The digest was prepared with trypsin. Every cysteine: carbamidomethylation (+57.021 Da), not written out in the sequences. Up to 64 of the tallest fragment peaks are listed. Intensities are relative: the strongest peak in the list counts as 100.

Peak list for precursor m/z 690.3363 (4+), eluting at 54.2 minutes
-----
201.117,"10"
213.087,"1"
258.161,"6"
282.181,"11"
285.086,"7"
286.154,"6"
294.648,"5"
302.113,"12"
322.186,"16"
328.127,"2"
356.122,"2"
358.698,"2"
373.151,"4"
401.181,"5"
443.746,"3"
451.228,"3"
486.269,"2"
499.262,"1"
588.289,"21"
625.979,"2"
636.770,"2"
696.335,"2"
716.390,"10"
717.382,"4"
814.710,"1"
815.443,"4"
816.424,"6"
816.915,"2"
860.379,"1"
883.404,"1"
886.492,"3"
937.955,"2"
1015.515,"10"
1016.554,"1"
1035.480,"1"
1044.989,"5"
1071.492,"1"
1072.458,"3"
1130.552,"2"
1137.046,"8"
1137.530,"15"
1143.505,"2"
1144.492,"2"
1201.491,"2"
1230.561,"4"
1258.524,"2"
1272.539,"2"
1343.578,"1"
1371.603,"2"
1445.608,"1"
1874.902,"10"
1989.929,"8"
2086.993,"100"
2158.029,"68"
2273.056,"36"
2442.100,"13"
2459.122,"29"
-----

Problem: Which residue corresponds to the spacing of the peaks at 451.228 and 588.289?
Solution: The spacing of 137.061 matches histidine (H), whose residue mass is 137.059.

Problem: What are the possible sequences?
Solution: LSVWDAPDQDRPTFDEAVKHEFR
Match confidence: high

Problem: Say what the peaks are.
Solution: 213.087 -> int(PD) | 258.161 -> int(VW-CO) | 282.181 -> b3-H2O | 286.154 -> int(VW) | 294.648 -> y4++ | 302.113 -> int(WD) | 322.186 -> y2 | 358.698 -> y5++ | 373.151 -> int(WDA) | 401.181 -> int(VWD) | 443.746 -> y7++ | 451.228 -> y3 | 486.269 -> b4 | 499.262 -> y8-H2O++ | 588.289 -> y4 | 696.335 -> y17+++ | 716.390 -> y5 | 815.443 -> y6 | 816.424 -> y13++ | 886.492 -> y7 | 937.955 -> y15++ | 1015.515 -> y8 | 1035.480 -> y17-NH3++ | 1130.552 -> y9 | 1137.046 -> y19++ | 1874.902 -> y15 | 1989.929 -> y16 | 2086.993 -> y17 | 2158.029 -> y18 | 2273.056 -> y19 | 2442.100 -> y20-NH3 | 2459.122 -> y20

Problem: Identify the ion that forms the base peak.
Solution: The peak at m/z 2086.993 belongs to y17, i.e. the last 17 residues (PDQDRPTFDEAVKHEFR), charge 1+.

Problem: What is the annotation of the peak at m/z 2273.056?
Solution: mz=2273.056; ion=y19; description=the last 19 residues (DAPDQDRPTFDEAVKHEFR), charge 1+

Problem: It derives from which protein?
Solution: Alpha-mannosidase (SMACR_00353, A0A8S8ZHH8), residues 66 to 88.

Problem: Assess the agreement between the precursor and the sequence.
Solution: Calculated m/z 690.3359 implies an error of +0.5 ppm.